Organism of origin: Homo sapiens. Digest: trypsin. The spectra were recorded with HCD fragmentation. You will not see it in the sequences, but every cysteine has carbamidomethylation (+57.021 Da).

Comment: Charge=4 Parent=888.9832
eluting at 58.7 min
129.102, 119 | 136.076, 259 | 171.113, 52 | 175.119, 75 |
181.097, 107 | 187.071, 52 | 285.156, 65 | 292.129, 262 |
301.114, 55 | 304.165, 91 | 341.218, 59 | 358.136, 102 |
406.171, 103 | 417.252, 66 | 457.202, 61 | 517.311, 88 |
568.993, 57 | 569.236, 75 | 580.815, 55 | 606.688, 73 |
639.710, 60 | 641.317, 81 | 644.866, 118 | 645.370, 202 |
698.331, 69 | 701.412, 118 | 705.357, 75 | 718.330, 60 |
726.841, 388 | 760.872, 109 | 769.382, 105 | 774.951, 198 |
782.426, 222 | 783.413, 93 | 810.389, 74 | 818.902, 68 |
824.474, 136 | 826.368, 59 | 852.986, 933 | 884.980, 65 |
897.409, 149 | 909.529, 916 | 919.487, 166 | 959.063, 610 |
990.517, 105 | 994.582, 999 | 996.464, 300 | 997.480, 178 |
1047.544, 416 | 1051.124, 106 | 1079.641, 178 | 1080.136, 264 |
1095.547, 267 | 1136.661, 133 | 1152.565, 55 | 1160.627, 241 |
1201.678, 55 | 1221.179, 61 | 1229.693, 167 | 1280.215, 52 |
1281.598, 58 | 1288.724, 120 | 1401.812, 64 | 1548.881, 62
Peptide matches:
1. YQNYKEAVVGENGLAVIGVFLKLGAHHQTLQR, confident
Mods: none
Formula: C161H254N46O45
Calculated monoisotopic mass: 3551.9001 Da
Error: +1.0 ppm
Intensity explained: 85%
Organism: Homo sapiens
Observed mass: 3551.904 Da
Interpreted peaks: 136.076 = Imm-Y, 171.113 = int(AV), 175.119 = y1, 187.071 = int(GE), 285.156 = int(NGL), 292.129 = b2, 301.114 = int(GEN), 304.165 = int(GVF), 341.218 = int(GLAV), 358.136 = int(GENG), 406.171 = b3, 417.252 = int(IGVF), 517.311 = y4, 568.993 = y15(3+), 569.236 = b4, 580.815 = y10(2+), 606.688 = y16(3+), 639.710 = y17(3+), 644.866 = y11(2+), 645.370 = y5, 698.331 = b12(2+), 701.412 = y12(2+), 718.330 = b13-NH3(2+), 726.841 = b13(2+), 782.426 = y6, 810.389 = b15-NH3(2+), 818.902 = b15(2+), 824.474 = y14(2+), 826.368 = b6, 852.986 = y15(2+), 897.409 = b7, 909.529 = y16(2+), 919.487 = y7, 959.063 = y17(2+), 990.517 = y8, 994.582 = y18(2+), 1047.544 = y9, 1051.124 = y19(2+), 1079.641 = y20(2+), 1080.136 = y20(2+) iso1, 1095.547 = b9, 1136.661 = y21(2+), 1152.565 = b10, 1160.627 = y10, 1221.179 = y23-NH3(2+), 1229.693 = y23(2+), 1288.724 = y11, 1401.812 = y12, 1548.881 = y13